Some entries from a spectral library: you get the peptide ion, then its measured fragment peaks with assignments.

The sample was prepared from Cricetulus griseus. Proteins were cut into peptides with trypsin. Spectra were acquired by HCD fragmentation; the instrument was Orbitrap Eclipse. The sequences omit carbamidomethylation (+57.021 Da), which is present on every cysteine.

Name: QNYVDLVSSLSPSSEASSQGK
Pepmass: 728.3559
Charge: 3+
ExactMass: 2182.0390
peaks:
  157.097: 4
  173.129: 4
  175.119: 5
  181.624: 4
  185.092: 6
  201.124: 9
  204.135: 4  # y2
  215.139: 4
  217.082: 6
  219.113: 8
  229.119: 6
  242.150: 4
  243.109: 4  # b2
  245.129: 6
  256.166: 4
  270.145: 5
  290.150: 35
  318.145: 4
  327.203: 6
  332.196: 5  # y3
  333.193: 7
  335.193: 7
  358.213: 4
  361.188: 29
  375.188: 5  # SSLS internal
  389.146: 8  # b3-NH3
  403.235: 5
  406.230: 5
  416.715: 16
  419.224: 6  # y4
  429.250: 6
  446.277: 9
  451.225: 7
  474.271: 7
  485.736: 7
  488.213: 4  # b4-NH3
  489.231: 37  # y10(2+)
  494.741: 6
  501.786: 6
  506.257: 9  # y5
  532.747: 12  # y11(2+)
  537.305: 7
  577.295: 13  # y6
  584.739: 7
  593.847: 9
  602.257: 4  # b5-H2O
  603.243: 8  # b5-NH3
  610.284: 6
  611.323: 4
  620.268: 5  # b5
  626.236: 12
  643.381: 11
  643.882: 11
  678.900: 13
  693.842: 4
  697.352: 6
  706.339: 7  # y7
  715.342: 7  # b6-H2O
  716.333: 10
  719.383: 15
  733.352: 26  # b6
  739.319: 8
  754.373: 29
  755.377: 30
  764.942: 11
  765.443: 14
  793.369: 16  # y8
  804.465: 9
  814.906: 4
  815.394: 8  # b7-NH3
  815.466: 23
  832.421: 11  # b7
  854.347: 5
  864.440: 7
  867.459: 6
  868.461: 10
  872.007: 9
  880.401: 19  # y9
  901.442: 6  # b8-H2O
  919.957: 6
  924.479: 15
  925.482: 25
  928.470: 6
  936.528: 5
  959.443: 5  # y10-H2O
  970.465: 11
  977.454: 92  # y10
  981.501: 50
  982.504: 100
  985.011: 5
  988.474: 8  # b9-H2O
  1003.516: 4
  1039.428: 6
  1064.486: 45  # y11
  1086.538: 5
  1094.584: 14
  1095.588: 37
  1166.625: 16
  1168.469: 13
  1351.632: 4  # y14
Conf.: confident, 99%